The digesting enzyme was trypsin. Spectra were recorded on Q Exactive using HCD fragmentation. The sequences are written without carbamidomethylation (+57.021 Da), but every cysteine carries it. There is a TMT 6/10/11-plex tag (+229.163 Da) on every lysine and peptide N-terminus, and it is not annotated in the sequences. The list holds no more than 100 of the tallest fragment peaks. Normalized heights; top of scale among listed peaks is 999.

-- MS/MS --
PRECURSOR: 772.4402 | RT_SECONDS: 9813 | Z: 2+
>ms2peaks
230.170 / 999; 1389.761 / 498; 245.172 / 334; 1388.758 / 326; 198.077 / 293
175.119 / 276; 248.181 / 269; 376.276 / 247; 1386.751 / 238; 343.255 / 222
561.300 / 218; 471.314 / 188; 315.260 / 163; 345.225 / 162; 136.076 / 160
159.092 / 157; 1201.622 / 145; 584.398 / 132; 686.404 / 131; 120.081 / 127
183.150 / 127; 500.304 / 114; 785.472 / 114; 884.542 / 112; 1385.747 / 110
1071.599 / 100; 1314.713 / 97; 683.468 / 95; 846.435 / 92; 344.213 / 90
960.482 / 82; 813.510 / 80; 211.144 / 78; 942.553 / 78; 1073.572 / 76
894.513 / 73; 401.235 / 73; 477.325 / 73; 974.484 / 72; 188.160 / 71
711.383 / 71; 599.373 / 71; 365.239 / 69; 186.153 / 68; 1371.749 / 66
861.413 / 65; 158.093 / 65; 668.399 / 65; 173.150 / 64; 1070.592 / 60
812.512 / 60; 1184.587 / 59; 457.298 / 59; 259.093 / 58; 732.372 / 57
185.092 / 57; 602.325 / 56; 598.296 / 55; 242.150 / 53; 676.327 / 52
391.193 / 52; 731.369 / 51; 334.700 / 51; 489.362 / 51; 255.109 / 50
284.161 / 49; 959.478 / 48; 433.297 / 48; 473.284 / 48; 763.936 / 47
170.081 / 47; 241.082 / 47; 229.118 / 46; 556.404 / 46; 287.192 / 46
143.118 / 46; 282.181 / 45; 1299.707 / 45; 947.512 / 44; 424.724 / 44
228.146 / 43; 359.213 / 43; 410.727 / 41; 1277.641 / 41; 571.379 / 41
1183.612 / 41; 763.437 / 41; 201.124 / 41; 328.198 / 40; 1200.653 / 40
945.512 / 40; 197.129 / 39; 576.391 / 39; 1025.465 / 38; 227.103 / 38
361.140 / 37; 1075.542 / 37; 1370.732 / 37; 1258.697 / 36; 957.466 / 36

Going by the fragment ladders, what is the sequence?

The 2+ precursor at m/z 772.4402 corresponds to a neutral mass of 1542.866 Da.

Take water plus a proton (19.018) as the start and read the y series from the C-terminus:
y1 175.119: +156.101 = R
y3 345.225: +170.106 = a gap, perhaps A + V, or G + L/I
y ion 945.512: +600.287 = residues not identified by this step
Delta (MH+ - last y): 598.36 = residues not identified by this step

b ions in order from the N-terminus, measured from a proton (1.007):
b1 287.192: +286.185 = G with the terminal +229.16
b2 344.213: +57.021 = G
b3 401.235: +57.022 = G
b4 500.304: +99.069 = V
b5 599.373: +99.069 = V
b6 686.404: +87.031 = S
b7 785.472: +99.068 = V
b8 884.542: +99.070 = V

Across the two ladders, b 884.542 to the complement of y 345.225: 315.11 = a gap, perhaps E + W

What the steps support is GGGVVSVV[315.11][170.106]R; they leave the rest open.

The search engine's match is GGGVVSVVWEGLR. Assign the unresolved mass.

WE accounts for the 315.11 gap (calc. 315.122).
GL accounts for the 170.106 gap (calc. 170.106).
The peptide's calculated mass is 1542.872 Da.

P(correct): 99%
Peak annotations: 158.09 y_1-NH3; 159.09 imm(W); 175.12 y_1; 230.17 whole tag; 287.19 b_1; 328.20 y_3-NH3; 344.21 b_2; 345.23 y_3; 401.24 b_3; 500.30 b_4; 571.38 a_5; 599.37 b_5; 668.40 b_6-H2O; 686.40 b_6; 763.44 parent-H2O++; 763.94 parent-NH3++; 785.47 b_7; 884.54 b_8; 945.51 y_8